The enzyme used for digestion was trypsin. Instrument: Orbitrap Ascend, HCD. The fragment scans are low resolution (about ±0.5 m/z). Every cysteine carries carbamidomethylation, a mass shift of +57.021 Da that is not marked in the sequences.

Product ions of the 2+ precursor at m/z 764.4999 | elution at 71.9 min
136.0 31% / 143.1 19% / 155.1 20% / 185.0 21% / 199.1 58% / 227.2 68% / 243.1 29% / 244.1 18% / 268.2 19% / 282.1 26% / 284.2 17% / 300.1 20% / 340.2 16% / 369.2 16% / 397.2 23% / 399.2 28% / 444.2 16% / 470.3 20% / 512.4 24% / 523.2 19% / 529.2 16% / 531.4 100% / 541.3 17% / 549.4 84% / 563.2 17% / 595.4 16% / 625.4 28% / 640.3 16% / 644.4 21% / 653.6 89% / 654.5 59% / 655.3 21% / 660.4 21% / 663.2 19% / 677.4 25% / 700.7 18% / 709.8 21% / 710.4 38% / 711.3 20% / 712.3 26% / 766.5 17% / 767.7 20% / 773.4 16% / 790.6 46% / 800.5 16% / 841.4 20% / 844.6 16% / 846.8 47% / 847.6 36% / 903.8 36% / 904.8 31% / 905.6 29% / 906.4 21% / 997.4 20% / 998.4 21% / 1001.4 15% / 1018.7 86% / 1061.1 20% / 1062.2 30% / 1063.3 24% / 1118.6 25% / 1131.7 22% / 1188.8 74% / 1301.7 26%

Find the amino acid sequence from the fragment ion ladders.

For precursor m/z 764.4999 and charge 2+: neutral mass 1526.985 Da.

Starting from water plus a proton (19.018), the y series reads from the C-terminus:
y(n) 155.1: +136.1 = a stretch that the mass alone does not identify
y(n) 268.2: +113.1 = L/I
y(n) 549.4: +281.2 = a stretch that the mass alone does not identify
y(n) 677.4: +128.0 = K/Q
y(n) 790.6: +113.2 = L/I
y(n) 903.8: +113.2 = L/I
y(n) 1018.7: +114.9 = D
y(n) 1131.7: +113.0 = L/I
y(n) 1188.8: +57.1 = G
y(n) 1301.7: +112.9 = L/I
From: last y ion; to: whole peptide (MH+); difference: 226.3 = perhaps E + P, or L/I + L/I (order unknown)

b series | from N-terminus | start H+ (1.007):
b2 227.2: +226.2 = perhaps E + P, or L/I + L/I (order unknown)
b3 340.2: +113.0 = L/I
b4 397.2: +57.0 = G
b6 625.4: +228.2 = perhaps D + L/I, or E + V, or M + P, or N + N (order unknown)

What the steps support is [226.2 Da]LGLDLL(K/Q)[281.2 Da]L[136.1 Da]; they leave the rest open. Read L as L or I.

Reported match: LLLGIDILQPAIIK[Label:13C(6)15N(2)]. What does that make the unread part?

226.2 = LL (calculated 226.168)
281.2 = PAI (calculated 281.174)
136.1 = K[Label:13C(6)15N(2)] (calculated 136.109)
The peptide's calculated mass is 1526.989 Da.

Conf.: very high
Interpreted peaks:
- 155.1: y1
- 268.2: y2
- 549.4: y5
- 677.4: y6
- 790.6: y7
- 903.8: y8
- 1018.7: y9
- 1131.7: y10
- 1188.8: y11
- 1301.7: y12
- 227.2: b2
- 340.2: b3
- 397.2: b4
- 625.4: b6
- 531.4: y5-H2O
- 660.4: y6-NH3
- 199.1: a2
- 369.2: a4